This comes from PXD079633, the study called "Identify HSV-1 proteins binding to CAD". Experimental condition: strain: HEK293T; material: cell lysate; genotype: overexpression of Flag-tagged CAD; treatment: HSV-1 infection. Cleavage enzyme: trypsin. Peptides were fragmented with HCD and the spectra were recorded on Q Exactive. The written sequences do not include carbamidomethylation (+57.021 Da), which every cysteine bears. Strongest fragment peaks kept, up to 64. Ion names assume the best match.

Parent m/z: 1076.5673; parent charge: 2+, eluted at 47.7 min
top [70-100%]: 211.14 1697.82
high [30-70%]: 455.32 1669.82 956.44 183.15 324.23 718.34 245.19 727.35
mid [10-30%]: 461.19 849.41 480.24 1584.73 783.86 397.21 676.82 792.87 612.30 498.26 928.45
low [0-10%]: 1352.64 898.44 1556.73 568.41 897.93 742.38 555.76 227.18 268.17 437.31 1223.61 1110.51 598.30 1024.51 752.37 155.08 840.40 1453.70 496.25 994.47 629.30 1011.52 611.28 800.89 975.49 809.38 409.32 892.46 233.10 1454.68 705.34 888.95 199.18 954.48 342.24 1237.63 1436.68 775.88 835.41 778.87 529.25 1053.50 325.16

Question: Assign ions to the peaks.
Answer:
* 155.08 = int. PG
* 183.15 = int. LP-CO
* 211.14 = int. LP
* 227.18 = y2-H2O
* 233.10 = int. TM
* 245.19 = y2
* 268.17 = int. PGL
* 324.23 = int. LPL
* 397.21 = int. PGLE
* 437.31 = y4-H2O
* 455.32 = y4
* 461.19 = b4
* 496.25 = int. PPPGF
* 498.26 = int. PGLET
* 555.76 = b11++
* 568.41 = y5
* 612.30 = b12++
* 629.30 = int. PGLETM
* 676.82 = b13++
* 718.34 = b14-H2O++
* 727.35 = b14++
* 783.86 = b15-H2O++
* 792.87 = b15++
* 809.38 = b8
* 840.40 = b16-H2O++
* 849.41 = b16++
* 897.93 = b17++
* 898.44 = b17++ M+1
* 928.45 = a9
* 954.48 = b18++
* 956.44 = b9
* 1053.50 = b10
* 1110.51 = b11
* 1223.61 = b12
* 1352.64 = b13
* 1436.68 = b14-NH3
* 1453.70 = b14
* 1556.73 = a15
* 1584.73 = b15
* 1669.82 = a16
* 1697.82 = b16

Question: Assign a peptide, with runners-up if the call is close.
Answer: CGSRPPPGFPGLETMLPLLL
Confidence in the match: secure, 99%

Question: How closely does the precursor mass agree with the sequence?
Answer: Theoretical m/z 1076.5683; mass error -0.9 ppm.

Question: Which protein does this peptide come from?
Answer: Multifunctional protein CAD (CAD, P27708), residues 1696 to 1715.